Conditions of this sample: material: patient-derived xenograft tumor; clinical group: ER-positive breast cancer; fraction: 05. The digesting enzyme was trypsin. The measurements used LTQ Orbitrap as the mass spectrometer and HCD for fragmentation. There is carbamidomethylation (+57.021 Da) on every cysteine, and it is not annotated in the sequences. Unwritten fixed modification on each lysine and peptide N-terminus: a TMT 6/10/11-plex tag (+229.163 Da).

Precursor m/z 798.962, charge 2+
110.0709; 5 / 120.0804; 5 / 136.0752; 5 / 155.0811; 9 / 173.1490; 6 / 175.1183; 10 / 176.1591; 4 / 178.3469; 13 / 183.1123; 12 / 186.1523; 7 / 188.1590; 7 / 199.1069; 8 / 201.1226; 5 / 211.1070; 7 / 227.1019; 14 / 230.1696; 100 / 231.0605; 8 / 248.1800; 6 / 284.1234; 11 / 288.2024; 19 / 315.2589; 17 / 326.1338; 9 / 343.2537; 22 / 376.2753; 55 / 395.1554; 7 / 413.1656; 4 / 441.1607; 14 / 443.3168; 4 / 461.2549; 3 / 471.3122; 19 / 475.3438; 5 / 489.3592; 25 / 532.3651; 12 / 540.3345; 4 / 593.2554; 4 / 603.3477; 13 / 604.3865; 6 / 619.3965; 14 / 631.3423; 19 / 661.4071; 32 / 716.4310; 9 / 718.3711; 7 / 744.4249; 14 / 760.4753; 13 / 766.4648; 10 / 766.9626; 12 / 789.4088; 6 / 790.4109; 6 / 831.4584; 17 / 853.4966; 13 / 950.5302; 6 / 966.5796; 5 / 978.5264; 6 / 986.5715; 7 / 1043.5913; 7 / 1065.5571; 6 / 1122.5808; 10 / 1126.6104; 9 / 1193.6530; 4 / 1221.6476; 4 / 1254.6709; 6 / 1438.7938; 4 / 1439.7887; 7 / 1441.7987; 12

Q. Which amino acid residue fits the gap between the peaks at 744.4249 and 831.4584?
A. Observed difference: 87.0335. Matching residue: serine (S). Residue mass: 87.0320.

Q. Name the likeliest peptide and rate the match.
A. LQCLSFSGVK, probability 99%

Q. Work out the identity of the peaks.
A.
120.0804 → imm(F)
230.1696 → intact tag
315.2589 → a1
343.2537 → b1
376.2753 → y1
443.3168 → a2
471.3122 → b2
475.3438 → y2
532.3651 → y3
603.3477 → a3
619.3965 → y4
631.3423 → b3
716.4310 → a4
744.4249 → b4
766.4648 → y5
831.4584 → b5
853.4966 → y6
950.5302 → a6
966.5796 → y7
978.5264 → b6
1065.5571 → b7
1122.5808 → b8
1126.6104 → y8
1193.6530 → a9
1221.6476 → b9
1254.6709 → y9

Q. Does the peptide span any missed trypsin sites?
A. No.